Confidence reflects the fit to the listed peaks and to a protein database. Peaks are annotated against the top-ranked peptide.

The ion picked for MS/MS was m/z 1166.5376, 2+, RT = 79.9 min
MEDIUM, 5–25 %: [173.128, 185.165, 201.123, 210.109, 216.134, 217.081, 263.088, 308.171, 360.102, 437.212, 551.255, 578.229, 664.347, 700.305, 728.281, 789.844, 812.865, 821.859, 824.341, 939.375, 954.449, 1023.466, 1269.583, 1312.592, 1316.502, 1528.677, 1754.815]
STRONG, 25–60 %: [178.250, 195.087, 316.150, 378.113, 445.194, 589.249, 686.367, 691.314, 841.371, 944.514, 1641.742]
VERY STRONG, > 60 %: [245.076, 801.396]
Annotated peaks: int(IS-CO) = 173.128; a(2) = 185.165; int(IS) = 201.123; int(SK) = 216.134; int(SE) = 217.081; y(2)-H2O = 245.076; y(2) = 263.088; int(SID) = 316.150; y(3)-H2O = 360.102; y(3) = 378.113; int(SIDE) = 445.194; y(5) = 578.229; b(6) = 686.367; y(6) = 691.314; b(7) = 801.396; b(15)-NH3^2+ = 812.865; b(12) = 1312.592; b(14) = 1528.677; b(15) = 1641.742; b(16) = 1754.815
Proposed sequence: LVSKEEDPGNENSEIISIDED (90%)
Calculated mass: 2331.0602 Da
Error: +0.2 ppm
Matched intensity: 60%
Bonds covered: 8 of 20

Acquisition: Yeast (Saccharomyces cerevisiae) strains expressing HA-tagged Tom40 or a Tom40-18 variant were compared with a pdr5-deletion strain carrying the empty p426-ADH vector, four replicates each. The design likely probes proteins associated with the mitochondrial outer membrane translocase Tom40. Recorded for this sample: organism: Saccharomyces cerevisiae. The protein sample was treated with trypsin for digestion. MS2 fragmentation method: HCD.